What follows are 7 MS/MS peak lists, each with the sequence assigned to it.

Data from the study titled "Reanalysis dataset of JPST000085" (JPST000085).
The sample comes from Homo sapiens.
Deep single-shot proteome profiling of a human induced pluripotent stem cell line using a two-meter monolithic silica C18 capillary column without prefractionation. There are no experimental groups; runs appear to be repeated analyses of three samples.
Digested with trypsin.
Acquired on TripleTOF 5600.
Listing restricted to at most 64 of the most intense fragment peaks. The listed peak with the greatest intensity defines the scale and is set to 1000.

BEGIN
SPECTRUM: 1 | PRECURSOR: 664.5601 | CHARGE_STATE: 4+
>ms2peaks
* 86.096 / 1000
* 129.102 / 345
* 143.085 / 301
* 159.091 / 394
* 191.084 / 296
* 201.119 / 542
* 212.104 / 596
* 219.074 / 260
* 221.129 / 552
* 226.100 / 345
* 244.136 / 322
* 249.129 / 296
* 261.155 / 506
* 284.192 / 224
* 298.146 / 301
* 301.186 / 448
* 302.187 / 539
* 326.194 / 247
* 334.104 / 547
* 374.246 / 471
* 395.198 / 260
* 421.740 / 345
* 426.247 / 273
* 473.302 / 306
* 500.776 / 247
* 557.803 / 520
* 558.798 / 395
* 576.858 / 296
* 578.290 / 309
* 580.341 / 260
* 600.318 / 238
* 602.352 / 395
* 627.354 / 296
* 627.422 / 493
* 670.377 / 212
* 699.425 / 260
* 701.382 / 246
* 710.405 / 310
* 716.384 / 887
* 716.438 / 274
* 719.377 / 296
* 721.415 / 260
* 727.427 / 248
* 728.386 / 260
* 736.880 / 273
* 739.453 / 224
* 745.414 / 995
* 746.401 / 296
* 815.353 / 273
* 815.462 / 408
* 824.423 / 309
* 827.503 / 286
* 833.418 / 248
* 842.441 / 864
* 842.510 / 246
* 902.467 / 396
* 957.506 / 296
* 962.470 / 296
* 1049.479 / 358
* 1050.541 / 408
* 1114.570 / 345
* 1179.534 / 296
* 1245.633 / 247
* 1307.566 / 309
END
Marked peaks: {"y2": 261.155, "y3": 374.246, "y4": 473.302, "y5": 602.352, "y6": 716.384, "y7": 902.467, "b2": 219.074, "b3": 334.104, "y1-18": 129.102, "a2": 191.084, "imm. L/I": 86.096, "imm. W": 159.091}
Suggested sequence: SMDLSEYIIRGDDEEWNEVLNK
Estimated confidence: 90%

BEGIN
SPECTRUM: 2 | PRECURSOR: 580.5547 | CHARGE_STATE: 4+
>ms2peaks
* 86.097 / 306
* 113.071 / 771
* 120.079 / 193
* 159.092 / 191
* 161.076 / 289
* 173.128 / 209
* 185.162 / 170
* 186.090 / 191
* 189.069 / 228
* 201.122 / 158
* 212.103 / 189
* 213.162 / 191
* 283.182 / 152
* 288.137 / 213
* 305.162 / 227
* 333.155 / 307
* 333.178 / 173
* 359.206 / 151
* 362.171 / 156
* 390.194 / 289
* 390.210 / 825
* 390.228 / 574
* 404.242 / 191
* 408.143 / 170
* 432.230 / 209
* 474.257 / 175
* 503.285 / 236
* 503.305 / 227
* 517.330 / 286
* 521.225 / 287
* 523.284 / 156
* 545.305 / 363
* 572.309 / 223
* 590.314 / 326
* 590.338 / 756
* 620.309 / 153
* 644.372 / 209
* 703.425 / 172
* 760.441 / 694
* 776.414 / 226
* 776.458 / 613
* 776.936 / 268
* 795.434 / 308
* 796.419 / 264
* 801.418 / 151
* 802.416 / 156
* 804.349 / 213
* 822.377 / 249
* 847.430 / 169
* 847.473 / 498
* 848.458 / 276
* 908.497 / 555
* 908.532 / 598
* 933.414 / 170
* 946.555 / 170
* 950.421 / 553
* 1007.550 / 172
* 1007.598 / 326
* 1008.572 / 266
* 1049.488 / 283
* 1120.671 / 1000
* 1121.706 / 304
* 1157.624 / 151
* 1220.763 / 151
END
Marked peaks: {"y4": 390.210, "y5": 503.285, "y6": 590.314, "y8": 760.441, "y9": 847.473, "y13": 1157.624, "b2": 288.137, "b7": 950.421, "b8": 1049.488, "y6-18": 572.309, "b6-18": 804.349, "int. GGP": 212.103, "imm. L/I": 86.097, "imm. W": 159.092}
Suggested sequence: TWGQYWQVLGGPVSGLSIGTGR
Estimated confidence: 90%

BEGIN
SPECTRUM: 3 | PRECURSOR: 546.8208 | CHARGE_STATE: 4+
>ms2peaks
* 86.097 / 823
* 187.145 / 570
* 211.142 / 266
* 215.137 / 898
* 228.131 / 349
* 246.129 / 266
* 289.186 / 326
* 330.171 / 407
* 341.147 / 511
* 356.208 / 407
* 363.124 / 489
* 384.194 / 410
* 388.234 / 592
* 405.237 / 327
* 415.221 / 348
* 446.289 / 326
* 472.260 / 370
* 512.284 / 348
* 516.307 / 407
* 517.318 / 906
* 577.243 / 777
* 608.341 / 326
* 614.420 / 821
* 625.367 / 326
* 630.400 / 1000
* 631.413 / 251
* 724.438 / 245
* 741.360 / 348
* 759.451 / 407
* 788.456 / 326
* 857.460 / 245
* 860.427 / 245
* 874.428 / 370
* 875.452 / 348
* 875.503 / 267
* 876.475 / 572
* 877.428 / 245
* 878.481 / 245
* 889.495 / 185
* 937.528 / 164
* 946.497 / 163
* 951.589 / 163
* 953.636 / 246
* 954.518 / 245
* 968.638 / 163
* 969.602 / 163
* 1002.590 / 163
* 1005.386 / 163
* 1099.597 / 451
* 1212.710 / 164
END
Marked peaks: {"y4": 446.289, "y7": 788.456, "y8": 889.495, "y9": 1002.590, "y11": 1212.710, "b2": 228.131, "b5": 512.284, "b6": 625.367, "b7": 724.438, "y4-17(2+)": 215.137, "b6-17": 608.341, "imm. L/I": 86.097}
Suggested sequence: LNGQVLVFTLPLTDQVSVIK
Estimated confidence: 90%

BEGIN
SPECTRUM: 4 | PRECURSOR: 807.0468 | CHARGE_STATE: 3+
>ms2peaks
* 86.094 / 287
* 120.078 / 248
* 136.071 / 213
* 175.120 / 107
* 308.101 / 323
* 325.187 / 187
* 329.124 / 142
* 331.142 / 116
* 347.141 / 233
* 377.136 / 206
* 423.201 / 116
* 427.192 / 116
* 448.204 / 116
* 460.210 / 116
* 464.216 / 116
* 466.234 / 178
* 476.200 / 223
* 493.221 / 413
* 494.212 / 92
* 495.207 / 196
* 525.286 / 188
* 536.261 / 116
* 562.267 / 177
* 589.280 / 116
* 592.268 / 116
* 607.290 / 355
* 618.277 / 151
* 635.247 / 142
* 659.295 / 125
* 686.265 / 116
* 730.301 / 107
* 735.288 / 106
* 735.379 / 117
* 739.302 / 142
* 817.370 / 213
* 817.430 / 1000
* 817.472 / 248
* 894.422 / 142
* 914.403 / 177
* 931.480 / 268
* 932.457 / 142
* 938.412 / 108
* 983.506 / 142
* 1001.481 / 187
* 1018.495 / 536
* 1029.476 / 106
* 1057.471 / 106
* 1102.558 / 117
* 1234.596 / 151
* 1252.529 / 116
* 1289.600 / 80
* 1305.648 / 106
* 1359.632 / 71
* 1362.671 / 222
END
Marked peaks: {"y7": 817.430, "y8": 931.480, "y8(2+)": 466.234, "y9": 1018.495, "y12": 1305.648, "y13": 1362.671, "b2": 308.101, "b4": 494.212, "b5": 607.290, "b7": 894.422, "b8": 1057.471, "y9-17": 1001.481, "b4-18": 476.200, "b5-18": 589.280, "int. NPL": 325.187, "int. C(+57.02)SV": 347.141, "imm. L/I": 86.094}
Suggested sequence: FC(+57.02)SVLWTYGSSLSNPLNC(+57.02)SVK
Estimated confidence: 90%

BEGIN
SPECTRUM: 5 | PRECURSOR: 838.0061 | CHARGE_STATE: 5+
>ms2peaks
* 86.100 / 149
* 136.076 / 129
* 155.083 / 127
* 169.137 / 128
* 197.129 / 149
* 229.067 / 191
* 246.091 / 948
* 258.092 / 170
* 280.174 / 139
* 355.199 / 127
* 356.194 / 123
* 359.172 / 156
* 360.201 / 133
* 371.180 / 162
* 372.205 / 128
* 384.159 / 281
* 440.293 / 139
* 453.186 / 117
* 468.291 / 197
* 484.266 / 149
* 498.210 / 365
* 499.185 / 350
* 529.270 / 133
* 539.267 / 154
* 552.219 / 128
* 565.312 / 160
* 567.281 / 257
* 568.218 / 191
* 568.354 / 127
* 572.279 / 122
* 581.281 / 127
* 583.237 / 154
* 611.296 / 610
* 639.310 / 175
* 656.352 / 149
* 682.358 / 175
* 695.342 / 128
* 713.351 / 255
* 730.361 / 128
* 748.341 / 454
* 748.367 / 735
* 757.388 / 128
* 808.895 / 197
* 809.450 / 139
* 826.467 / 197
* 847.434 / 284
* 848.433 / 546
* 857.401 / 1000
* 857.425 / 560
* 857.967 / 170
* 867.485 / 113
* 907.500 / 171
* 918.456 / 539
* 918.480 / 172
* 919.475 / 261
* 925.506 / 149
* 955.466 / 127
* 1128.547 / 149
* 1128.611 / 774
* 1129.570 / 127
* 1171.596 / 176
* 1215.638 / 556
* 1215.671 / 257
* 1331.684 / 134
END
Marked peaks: {"y3": 498.210, "y4": 611.296, "y5": 748.367, "y6": 847.434, "y7": 918.456, "y9": 1128.611, "y10": 1215.638, "y15(2+)": 857.401, "y17(2+)": 955.466, "b2": 246.091, "b3": 359.172, "b6": 656.352, "b7": 713.351, "b9": 925.506, "b2-17": 229.067, "b5-18": 539.267, "b6-17": 639.310, "b7-18": 695.342, "b9-18": 907.500, "int. PG": 155.083, "int. PV": 197.129, "int. PC(+57.02)": 258.092, "int. PTVG": 355.199, "imm. Y": 136.076}
Suggested sequence: MNIPTVGIVDTNC(+57.02)NPC(+57.02)LITYPVPGNDDSPLAVHLYC(+57.02)R
Estimated confidence: 90%

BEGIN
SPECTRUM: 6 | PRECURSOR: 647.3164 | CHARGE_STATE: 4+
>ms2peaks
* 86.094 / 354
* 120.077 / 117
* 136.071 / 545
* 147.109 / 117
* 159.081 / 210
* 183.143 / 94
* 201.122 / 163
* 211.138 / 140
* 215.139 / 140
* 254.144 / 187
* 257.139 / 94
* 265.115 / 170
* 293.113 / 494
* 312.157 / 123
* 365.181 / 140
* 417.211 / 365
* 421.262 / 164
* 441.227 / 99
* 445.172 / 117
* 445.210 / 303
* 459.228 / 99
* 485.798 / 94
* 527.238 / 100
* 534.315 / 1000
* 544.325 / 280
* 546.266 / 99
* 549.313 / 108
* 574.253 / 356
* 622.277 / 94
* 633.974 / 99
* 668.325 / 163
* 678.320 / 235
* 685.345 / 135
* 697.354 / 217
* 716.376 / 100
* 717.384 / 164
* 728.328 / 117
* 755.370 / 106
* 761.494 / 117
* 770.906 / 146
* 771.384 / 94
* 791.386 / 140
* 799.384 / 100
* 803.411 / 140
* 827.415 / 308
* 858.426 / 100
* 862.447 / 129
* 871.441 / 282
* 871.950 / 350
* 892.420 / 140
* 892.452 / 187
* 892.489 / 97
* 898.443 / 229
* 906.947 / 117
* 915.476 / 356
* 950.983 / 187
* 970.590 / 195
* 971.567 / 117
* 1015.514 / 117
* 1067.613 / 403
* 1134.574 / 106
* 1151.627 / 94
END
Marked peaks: {"y4": 544.325, "y6": 716.376, "y8": 915.476, "y13(2+)": 770.906, "y15(2+)": 871.441, "y16(2+)": 906.947, "y17(3+)": 633.974, "b4": 445.210, "b5": 574.253, "y7-17": 827.415, "y8-17": 898.443, "y10-17": 1134.574, "y15-18(2+)": 862.447, "b3-17": 265.115, "imm. L/I": 86.094, "y15(2+) iso1": 871.950}
Suggested sequence: (-17.03)-QGLYELSASNFELHVAQGDHFIK
Estimated confidence: 90%

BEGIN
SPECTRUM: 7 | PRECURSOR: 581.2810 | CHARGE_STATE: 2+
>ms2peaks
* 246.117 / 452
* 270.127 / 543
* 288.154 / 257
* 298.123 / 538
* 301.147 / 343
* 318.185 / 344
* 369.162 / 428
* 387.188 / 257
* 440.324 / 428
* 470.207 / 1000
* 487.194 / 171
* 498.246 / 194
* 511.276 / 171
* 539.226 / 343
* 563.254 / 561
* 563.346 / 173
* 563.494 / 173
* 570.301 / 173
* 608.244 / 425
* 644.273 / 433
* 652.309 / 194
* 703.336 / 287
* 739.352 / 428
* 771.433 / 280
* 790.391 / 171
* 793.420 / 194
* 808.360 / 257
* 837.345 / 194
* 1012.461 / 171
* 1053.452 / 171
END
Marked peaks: {"y2": 318.185, "y7": 793.420, "b2": 298.123, "b3": 369.162, "b4": 470.207, "b6": 644.273, "b5-18": 539.226, "b7-18": 739.352, "b9-18": 1012.461, "a2": 270.127}
Suggested sequence: (-17.03)-QWATSSLSWL
Estimated confidence: 99%